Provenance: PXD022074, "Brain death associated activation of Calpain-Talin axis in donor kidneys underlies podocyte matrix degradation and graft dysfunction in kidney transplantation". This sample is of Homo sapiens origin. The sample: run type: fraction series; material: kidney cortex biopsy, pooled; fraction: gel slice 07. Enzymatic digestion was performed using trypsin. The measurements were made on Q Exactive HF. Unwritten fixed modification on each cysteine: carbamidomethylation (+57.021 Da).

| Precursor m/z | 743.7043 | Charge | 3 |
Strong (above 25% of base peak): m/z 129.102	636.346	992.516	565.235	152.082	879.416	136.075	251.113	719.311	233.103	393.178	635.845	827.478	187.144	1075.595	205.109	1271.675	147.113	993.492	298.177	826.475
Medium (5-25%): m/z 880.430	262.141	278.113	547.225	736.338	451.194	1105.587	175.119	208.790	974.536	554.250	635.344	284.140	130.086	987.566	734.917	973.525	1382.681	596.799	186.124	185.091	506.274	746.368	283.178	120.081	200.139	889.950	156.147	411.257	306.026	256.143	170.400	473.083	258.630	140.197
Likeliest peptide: [Acetyl]-HAAENPGKYNILGTNTIMDK - 90%
Modified residues: acetylation on the N-terminus
Chemical formula: C96H153N27O32S
Calculated monoisotopic mass: 2228.0896 Da
Matched intensity: 57%
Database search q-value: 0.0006
Protein match: Heterogeneous nuclear ribonucleoprotein U (HNRNPU, Q00839)
Protein positions: 517-536
Protein's organism: Homo sapiens
Order not shown by the fragments: H1-A2, A3-E4, P6-G7, Y9-N10, G13-T16
Peak labels:
147.113  y1
262.141  y2
393.178  y3
506.274  y4
879.416  y8
992.516  y9
1105.587  y10
1382.681  y12
889.950  y16(2+)
251.113  b2
451.194  b4
565.235  b5
719.311  b7
129.102  y1-H2O
130.086  y1-NH3
233.103  b2-H2O
547.225  b5-H2O
554.250  b10-NH3(2+)
746.368  b14-NH3(2+)
152.082  a1
186.124  int(GK)
278.113  int(YN)
283.178  int(PGK)
136.075  immonium Y